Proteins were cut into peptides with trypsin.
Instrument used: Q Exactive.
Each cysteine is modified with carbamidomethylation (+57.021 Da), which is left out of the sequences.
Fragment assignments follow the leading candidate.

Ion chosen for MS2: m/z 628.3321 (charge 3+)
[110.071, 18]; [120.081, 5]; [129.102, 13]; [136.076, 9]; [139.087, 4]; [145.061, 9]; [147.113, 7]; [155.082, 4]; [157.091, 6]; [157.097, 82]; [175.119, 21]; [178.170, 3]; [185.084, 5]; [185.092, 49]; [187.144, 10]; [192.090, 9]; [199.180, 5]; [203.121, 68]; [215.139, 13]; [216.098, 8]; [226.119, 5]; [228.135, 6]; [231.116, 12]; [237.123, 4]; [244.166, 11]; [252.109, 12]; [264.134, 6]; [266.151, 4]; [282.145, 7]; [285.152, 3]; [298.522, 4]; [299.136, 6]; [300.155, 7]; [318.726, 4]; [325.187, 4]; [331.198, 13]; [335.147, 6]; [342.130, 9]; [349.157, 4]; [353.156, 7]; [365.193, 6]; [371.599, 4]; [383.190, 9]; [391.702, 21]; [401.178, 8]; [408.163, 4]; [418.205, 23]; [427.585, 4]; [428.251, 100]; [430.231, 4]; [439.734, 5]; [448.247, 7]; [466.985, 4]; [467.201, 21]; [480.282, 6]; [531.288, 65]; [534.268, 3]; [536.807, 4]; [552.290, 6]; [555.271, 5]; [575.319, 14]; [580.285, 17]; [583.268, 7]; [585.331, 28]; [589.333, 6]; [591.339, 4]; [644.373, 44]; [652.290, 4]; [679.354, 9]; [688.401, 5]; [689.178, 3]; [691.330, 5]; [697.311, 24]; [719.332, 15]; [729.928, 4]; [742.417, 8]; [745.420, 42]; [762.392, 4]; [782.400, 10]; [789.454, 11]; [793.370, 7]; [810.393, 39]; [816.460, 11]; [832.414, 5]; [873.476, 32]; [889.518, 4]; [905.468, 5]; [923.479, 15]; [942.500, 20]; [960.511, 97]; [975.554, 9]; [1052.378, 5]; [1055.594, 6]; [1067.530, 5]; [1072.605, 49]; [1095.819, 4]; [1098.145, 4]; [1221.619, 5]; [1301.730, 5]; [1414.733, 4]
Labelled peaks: 110.071 [Imm-H]; 145.061 [internal-SG]; 175.119 [y(1)]; 187.144 [internal-TL-CO]; 203.121 [a(2)]; 215.139 [internal-TL]; 216.098 [internal-SQ]; 228.135 [internal-NL]; 231.116 [b(2)]; 252.109 [internal-HN]; 266.151 [y(4)++]; 335.147 [internal-SQH-H2O]; 349.157 [b(6)++]; 353.156 [internal-SQH]; 365.193 [internal-HNL]; 401.178 [y(3)-NH3]; 418.205 [y(3)]; 428.251 [internal-NLIS]; 467.201 [internal-SQHN]; 531.288 [y(4)]; 534.268 [b(10)++]; 555.271 [a(5)]; 583.268 [b(5)]; 585.331 [y(11)-NH3++]; 644.373 [y(5)]; 697.311 [b(6)]; 745.420 [y(6)]; 782.400 [a(7)]; 793.370 [b(7)-NH3]; 810.393 [b(7)]; 816.460 [y(7)]; 873.476 [y(8)]; 905.468 [b(8)-H2O]; 923.479 [b(8)]; 942.500 [y(9)-H2O]; 960.511 [y(9)]; 1055.594 [y(10)-H2O]; 1067.530 [b(10)]
Match: MVSQHNLISGATLINER (99%)
Molecular formula: C79H135N25O26S; Calculated monoisotopic mass: 1881.9731 Da; Precursor mass error: +0.7 ppm; Backbone bonds with an ion: 12 of 16; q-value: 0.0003; Precursor neutral mass: 1881.974 Da; Order not fixed by the main ion series: M1-V2, S3-H5, N15-E16